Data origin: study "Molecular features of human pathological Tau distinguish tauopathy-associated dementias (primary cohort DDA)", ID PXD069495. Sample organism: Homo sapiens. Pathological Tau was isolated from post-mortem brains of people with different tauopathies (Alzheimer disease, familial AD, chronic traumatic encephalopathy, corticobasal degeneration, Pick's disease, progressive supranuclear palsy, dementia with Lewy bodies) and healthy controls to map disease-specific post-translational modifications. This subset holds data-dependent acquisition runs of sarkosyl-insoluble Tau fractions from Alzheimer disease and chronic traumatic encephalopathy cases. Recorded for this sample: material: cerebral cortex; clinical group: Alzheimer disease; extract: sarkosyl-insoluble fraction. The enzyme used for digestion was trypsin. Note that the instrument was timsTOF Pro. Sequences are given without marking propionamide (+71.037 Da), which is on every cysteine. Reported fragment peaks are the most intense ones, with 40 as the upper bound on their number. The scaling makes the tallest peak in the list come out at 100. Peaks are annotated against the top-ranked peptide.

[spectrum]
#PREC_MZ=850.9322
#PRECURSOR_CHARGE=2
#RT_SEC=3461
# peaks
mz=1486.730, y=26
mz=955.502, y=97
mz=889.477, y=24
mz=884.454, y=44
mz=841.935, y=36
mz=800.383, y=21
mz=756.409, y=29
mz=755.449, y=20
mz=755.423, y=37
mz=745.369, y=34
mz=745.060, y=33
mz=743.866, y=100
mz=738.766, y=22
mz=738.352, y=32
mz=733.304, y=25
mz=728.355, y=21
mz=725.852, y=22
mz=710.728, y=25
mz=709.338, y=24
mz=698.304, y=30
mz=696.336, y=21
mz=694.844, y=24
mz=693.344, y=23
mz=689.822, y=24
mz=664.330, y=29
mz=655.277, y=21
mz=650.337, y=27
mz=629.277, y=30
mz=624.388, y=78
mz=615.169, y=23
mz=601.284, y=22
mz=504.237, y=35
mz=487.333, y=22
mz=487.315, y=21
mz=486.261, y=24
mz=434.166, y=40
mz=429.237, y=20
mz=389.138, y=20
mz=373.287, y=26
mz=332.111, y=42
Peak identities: y3 373.287; y4 487.333; y5 624.388; y6 755.423; y7 884.454; y8 955.502; y12++ 693.344; y13 1486.730; y13++ 743.866; b6-H2O 629.277; b7-H2O 728.355; parent-H2O++ 841.935; internal-SED 332.111
Likeliest peptide: TITSEDVAEMHNILK
Confidence: 99%
Close rivals: n/a
Formula: C72H121N19O26S
Monoisotopic mass: 1699.8451 Da
Mass error: +2.8 ppm
Intensity explained: 46%
Protein's organism: Homo sapiens
Observed mass: 1699.850 Da
Stretches of unproven order: T1-I2, S4-V7, I13-K15